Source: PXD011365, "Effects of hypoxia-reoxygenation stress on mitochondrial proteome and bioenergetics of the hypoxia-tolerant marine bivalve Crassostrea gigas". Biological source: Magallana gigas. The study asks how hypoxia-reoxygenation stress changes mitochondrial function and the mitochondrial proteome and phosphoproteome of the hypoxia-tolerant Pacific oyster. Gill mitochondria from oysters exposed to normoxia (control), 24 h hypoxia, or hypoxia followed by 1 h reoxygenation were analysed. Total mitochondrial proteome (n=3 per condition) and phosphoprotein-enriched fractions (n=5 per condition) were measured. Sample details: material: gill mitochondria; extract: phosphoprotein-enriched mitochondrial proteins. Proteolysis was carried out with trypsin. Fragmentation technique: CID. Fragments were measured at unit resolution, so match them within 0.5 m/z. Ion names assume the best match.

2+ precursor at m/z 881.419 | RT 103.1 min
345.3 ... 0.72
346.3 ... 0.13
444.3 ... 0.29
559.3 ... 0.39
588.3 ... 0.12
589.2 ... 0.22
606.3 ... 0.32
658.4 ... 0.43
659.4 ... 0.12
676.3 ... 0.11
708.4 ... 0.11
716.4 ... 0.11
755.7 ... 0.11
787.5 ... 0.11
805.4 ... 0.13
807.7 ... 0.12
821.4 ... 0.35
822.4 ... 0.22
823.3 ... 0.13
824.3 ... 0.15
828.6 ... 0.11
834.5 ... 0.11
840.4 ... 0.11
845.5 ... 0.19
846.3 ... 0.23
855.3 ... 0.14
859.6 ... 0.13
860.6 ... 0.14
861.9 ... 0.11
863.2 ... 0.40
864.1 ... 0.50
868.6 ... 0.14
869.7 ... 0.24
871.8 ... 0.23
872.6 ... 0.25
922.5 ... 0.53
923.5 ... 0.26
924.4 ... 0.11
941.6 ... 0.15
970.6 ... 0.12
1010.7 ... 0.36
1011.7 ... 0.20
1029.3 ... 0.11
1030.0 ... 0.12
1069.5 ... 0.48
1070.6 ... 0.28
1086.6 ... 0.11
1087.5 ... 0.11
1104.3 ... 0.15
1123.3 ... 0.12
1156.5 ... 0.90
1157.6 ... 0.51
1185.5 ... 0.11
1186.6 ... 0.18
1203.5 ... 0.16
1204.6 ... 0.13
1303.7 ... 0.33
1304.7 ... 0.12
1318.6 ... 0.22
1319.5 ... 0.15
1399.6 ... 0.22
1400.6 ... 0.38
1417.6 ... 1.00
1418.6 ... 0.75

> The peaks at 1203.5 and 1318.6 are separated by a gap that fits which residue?
Observed 115.1, residue mass 115.0, matched to aspartate (D).

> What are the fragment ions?
345.3 [y3] | 444.3 [y4] | 559.3 [y5] | 588.3 [b5-H2O] | 589.2 [b5-NH3] | 606.3 [b5] | 658.4 [y6] | 659.4 [y6 isotope] | 676.3 [b6-NH3] | 821.4 [y7] | 824.3 [y14^2+] | 840.4 [b7] | 872.6 [parent-H2O^2+] | 922.5 [y8] | 923.5 [y8 isotope] | 1069.5 [y9] | 1070.6 [y9 isotope] | 1086.6 [b9-H2O] | 1156.5 [y10] | 1157.6 [y10 isotope] | 1185.5 [b10-H2O] | 1186.6 [b10-NH3] | 1203.5 [b10] | 1204.6 [b10 isotope] | 1303.7 [y11] | 1304.7 [y11 isotope] | 1318.6 [b11] | 1319.5 [b11 isotope] | 1417.6 [y12 or b12]

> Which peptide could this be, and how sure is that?
NTENFSFTYVDVPTK (prob. 99%)